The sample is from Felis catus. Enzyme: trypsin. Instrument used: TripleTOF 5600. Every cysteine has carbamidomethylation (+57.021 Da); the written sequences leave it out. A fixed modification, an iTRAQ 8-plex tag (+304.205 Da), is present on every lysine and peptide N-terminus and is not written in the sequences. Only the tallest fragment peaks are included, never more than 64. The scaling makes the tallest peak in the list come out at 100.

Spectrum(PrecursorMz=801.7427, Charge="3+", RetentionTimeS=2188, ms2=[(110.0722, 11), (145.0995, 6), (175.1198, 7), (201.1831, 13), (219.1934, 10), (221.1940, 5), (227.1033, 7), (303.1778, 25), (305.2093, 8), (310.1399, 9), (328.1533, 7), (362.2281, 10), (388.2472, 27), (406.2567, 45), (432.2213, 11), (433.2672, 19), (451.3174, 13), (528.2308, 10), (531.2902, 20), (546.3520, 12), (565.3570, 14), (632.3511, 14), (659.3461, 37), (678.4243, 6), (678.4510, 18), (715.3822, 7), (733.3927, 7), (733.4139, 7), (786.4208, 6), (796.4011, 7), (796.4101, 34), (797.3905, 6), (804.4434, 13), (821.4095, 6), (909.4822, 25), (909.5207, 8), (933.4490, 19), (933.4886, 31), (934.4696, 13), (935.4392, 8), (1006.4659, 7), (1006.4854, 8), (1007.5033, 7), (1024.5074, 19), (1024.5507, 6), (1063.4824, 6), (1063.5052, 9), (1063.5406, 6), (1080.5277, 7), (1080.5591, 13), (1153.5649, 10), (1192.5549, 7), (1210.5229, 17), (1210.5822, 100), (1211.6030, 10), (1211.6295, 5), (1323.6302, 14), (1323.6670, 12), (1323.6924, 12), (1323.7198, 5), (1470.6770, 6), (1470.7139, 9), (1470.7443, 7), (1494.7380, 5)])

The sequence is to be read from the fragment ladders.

Precursor m/z 801.7427 at 3+ works out to 2402.206 Da neutral mass.

Stepping through the y ions from the C-terminus, beginning from water plus a proton (19.018):
y1 175.1198: +156.1020 = R
y2 303.1778: +128.0580 = Q
y3 432.2213: +129.0435 = E
y4 531.2902: +99.0689 = V
y5 659.3461: +128.0559 = Q
y6 796.4101: +137.0640 = H
y7 909.4822: +113.0721 = L/I
y8 1024.5074: +115.0252 = D
y9 1153.5649: +129.0575 = E
y10 1210.5822: +57.0173 = G
y11 1323.6670: +113.0848 = L/I
y12 1470.7443: +147.0773 = F
Mass difference, last y ion to MH+: 932.47 = a gap of unknown composition

Here is the b series, read from the N-terminus and starting from a proton (1.007):
b1 406.2567: +405.2494 = T with the terminal +304.21
b3 632.3511: +226.0944 = maybe E + P; order not shown
b4 733.4139: +101.0628 = T
b5 804.4434: +71.0295 = A
b6 933.4886: +129.0452 = E
b7 1080.5591: +147.0705 = F
b(n) 1494.7380: +414.1789 = a gap of unknown composition

These steps get as far as T[226.0944 Da]TAEFLGEDLHQVEQR, leaving the gaps open. Leu and Ile weigh the same, so both are written L.

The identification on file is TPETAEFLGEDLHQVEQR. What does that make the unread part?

- PE: calculated 226.095, observed 226.0944
The whole peptide comes to 2402.202 Da, against 2402.206 measured.

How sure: 0.90
Fragment matches:
110.0722	Imm-H
175.1198	y1
227.1033	int. PE
303.1778	y2
310.1399	int. PET-H2O
328.1533	int. PET
406.2567	b1
432.2213	y3
528.2308	int. PETAE
531.2902	y4
632.3511	b3
659.3461	y5
715.3822	b4-H2O
733.4139	b4
786.4208	b5-H2O
796.4101	y6
804.4434	b5
909.4822	y7
933.4886	b6
1007.5033	y8-NH3
1024.5074	y8
1080.5591	b7
1153.5649	y9
1192.5549	y10-H2O
1210.5822	y10
1323.6670	y11
1470.7443	y12
1494.7380	b11